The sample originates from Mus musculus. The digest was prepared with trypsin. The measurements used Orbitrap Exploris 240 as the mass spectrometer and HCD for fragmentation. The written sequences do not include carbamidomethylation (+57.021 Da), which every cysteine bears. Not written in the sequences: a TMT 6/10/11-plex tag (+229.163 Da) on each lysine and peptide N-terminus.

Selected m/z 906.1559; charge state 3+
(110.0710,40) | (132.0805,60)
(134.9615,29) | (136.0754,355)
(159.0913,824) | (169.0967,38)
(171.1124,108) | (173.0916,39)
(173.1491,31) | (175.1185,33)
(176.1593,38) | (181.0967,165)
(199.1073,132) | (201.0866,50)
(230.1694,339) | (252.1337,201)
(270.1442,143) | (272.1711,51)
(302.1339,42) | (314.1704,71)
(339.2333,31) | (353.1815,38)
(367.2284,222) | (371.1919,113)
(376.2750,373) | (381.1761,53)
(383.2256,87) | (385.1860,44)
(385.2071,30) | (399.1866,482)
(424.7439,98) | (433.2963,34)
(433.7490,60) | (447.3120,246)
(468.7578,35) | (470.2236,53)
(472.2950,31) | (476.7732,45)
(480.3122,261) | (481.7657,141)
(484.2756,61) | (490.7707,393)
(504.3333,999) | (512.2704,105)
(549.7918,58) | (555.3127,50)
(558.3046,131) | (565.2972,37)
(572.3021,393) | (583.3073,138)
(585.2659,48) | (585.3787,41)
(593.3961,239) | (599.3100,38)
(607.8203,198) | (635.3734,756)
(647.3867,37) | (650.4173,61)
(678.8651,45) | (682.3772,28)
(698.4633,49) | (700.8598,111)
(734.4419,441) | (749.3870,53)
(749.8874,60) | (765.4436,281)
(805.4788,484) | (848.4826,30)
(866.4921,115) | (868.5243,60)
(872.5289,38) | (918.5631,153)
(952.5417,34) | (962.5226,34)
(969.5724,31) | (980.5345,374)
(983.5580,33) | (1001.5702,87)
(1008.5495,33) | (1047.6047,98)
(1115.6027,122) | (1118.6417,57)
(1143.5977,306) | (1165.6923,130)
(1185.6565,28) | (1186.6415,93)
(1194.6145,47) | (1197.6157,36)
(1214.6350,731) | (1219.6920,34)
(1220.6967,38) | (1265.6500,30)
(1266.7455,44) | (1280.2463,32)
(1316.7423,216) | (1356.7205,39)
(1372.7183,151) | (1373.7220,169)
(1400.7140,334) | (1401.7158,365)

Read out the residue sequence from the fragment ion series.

The 3+ precursor at m/z 906.1559 corresponds to a neutral mass of 2715.446 Da.

The y series is read from the C-terminus and starts from water plus a proton (19.018):
y1 376.2750: +357.2572 = K(+229.16)
y2 447.3120: +71.0370 = A
y3 504.3333: +57.0213 = G
y4 635.3734: +131.0401 = M
y5 734.4419: +99.0685 = V
y6 805.4788: +71.0369 = A
y7 918.5631: +113.0843 = L/I
y8 1047.6047: +129.0416 = E
y9 1118.6417: +71.0370 = A
y10 1219.6920: +101.0503 = T
y11 1316.7423: +97.0503 = P
Last y ion to MH+: 1399.71 = unidentified residues

b ions read from the N-terminal end; the starting point is a proton (1.007):
b1 367.2284: +366.2211 = H with the terminal +229.16
b2 480.3122: +113.0838 = L/I
b3 593.3961: +113.0839 = L/I
b4 650.4173: +57.0212 = G
b5 765.4436: +115.0263 = D
b6 866.4921: +101.0485 = T
b7 980.5345: +114.0424 = N
b8 1143.5977: +163.0632 = Y
b9 1214.6350: +71.0373 = A
b10 1400.7140: +186.0790 = W

The matched peptide is HLLGDTNYAWPTAEIAVMGAK, calculated mass 2715.446 Da. The mass differences alone cannot distinguish L from I.

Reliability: 99%
Peak assignments: {"110.07": "imm(H)", "136.08": "imm(Y)", "159.09": "imm(W)", "171.11": "internal-LG", "173.09": "internal-TA", "181.10": "internal-PT-H2O", "199.11": "internal-PT", "201.09": "internal-AE", "230.17": "cleaved tag", "252.13": "internal-PTA-H2O", "270.14": "internal-PTA", "302.13": "internal-TAE", "314.17": "internal-AEI", "339.23": "a(1)", "367.23": "b(1)", "376.28": "y(1)", "383.23": "b(5)^2", "385.19": "internal-WPT", "385.21": "internal-AEIA", "399.19": "internal-PTAE", "424.74": "b(6)-H2O^2", "433.75": "b(6)^2", "447.31": "y(2)", "480.31": "b(2)", "481.77": "b(7)-H2O^2", "490.77": "b(7)^2", "504.33": "y(3)", "512.27": "internal-PTAEI", "572.30": "b(8)^2", "583.31": "internal-PTAEIA", "593.40": "b(3)", "599.31": "b(9)-NH3^2", "607.82": "b(9)^2", "635.37": "y(4)", "650.42": "b(4)", "700.86": "b(10)^2", "734.44": "y(5)", "749.39": "b(11)^2", "749.89": "b(11)^2 iso1", "765.44": "b(5)", "805.48": "y(6)", "848.48": "b(6)-H2O", "866.49": "b(6)", "918.56": "y(7)", "952.54": "a(7)", "962.52": "b(7)-H2O", "980.53": "b(7)", "1047.60": "y(8)", "1115.60": "a(8)", "1118.64": "y(9)", "1143.60": "b(8)", "1186.64": "a(9)", "1197.62": "b(9)-NH3", "1214.64": "b(9)", "1219.69": "y(10)", "1220.70": "y(10) iso1", "1316.74": "y(11)", "1372.72": "a(10)", "1373.72": "a(10) iso1", "1400.71": "b(10)", "1401.72": "b(10) iso1"}